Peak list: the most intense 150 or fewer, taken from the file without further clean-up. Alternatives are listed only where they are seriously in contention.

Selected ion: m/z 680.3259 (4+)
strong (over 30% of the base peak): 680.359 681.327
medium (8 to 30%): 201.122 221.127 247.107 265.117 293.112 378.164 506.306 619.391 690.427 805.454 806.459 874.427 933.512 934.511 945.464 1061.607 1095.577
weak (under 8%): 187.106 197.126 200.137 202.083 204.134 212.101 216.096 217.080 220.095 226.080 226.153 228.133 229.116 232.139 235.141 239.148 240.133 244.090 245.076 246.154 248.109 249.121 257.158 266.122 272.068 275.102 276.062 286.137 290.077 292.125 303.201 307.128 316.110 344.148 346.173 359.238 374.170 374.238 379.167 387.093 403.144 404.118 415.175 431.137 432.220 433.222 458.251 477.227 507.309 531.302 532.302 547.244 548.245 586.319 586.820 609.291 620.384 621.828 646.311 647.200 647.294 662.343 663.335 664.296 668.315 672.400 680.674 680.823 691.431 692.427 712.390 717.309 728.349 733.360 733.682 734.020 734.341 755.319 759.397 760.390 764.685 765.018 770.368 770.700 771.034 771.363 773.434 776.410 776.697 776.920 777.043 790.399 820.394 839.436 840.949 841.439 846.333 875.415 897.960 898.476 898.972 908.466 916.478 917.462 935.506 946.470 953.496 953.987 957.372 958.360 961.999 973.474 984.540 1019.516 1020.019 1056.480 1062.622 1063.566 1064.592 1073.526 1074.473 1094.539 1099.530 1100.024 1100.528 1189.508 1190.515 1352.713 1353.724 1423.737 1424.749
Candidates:
- EYVEC[Carbamidomethyl]DQNEKAYQKQDAIFIAR (almost certain)
Elemental formula: C118H180N32O40S; Precursor mass error: -0.4 ppm; Cleavages seen: 15 of 21; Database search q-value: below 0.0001; Neutral mass: 2717.274 Da; Residues the ladder does not order: E1-Y2, V3-E4, Q7-N8, E9-K10, Y12-Q13, A21-R22
Peaks accounted for: 246.154 [y2]; 265.117 [a2]; 266.122 [a2 iso1]; 275.102 [b2-H2O]; 293.112 [b2]; 359.238 [y3]; 374.170 [b3-H2O]; 404.118 [int. C[Carbamidomethyl]DQ]; 458.251 [y8-H2O++]; 506.306 [y4]; 507.309 [y4 iso1]; 531.302 [y9++]; 586.820 [y10-NH3++]; 619.391 [y5]; 690.427 [y6]; 691.431 [y6 iso1]; 712.390 [y12++]; 733.360 [y18+++]; 805.454 [y7]; 806.459 [y7 iso1]; 840.949 [y14++]; 916.478 [y8-NH3]; 933.512 [y8]; 934.511 [y8 iso1]; 953.496 [y16-NH3++]; 961.999 [y16++]; 1019.516 [y17++]; 1020.019 [y17++ iso1]; 1061.607 [y9]; 1099.530 [y18++]; 1100.024 [y18++ iso1]; 1100.528 [y18++ iso2]; 1352.713 [y11]; 1353.724 [y11 iso1]

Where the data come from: The sample derives from Phaeodactylum tricornutum. Conditions of this sample: material: cells. Peptides were generated by digestion with trypsin. Mass spectrometer: Q Exactive Plus.